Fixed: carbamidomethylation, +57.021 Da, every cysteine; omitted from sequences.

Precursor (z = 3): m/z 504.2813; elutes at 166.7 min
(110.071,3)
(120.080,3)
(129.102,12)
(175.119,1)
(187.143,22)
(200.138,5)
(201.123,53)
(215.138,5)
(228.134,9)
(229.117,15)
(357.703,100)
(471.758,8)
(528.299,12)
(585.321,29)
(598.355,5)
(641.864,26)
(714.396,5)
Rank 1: DIINILDPQASRR [likely, 75%]; DIINLLDPQASRR [unlikely, 25%]
Observed mass: 1509.822 Da
Ion assignments, taking the likeliest candidate: 175.119 y1 | 200.138 IN-CO internal | 201.123 a2 | 228.134 IN internal | 229.117 b2 | 357.703 y6++ | 471.758 y8++ | 528.299 y9++ | 585.321 y10++ | 641.864 y11++ | 714.396 y6

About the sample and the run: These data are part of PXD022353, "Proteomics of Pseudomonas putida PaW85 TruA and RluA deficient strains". The sample was taken from Pseudomonas putida KT2440. Sample conditions: strain: PaW85 (KT2440 isogenic); material: whole cells; genotype: wild type; medium: M9 glucose + casamino acids; time: mid-log phase. Proteolytic enzyme: trypsin. Analysis was carried out on LTQ Orbitrap XL.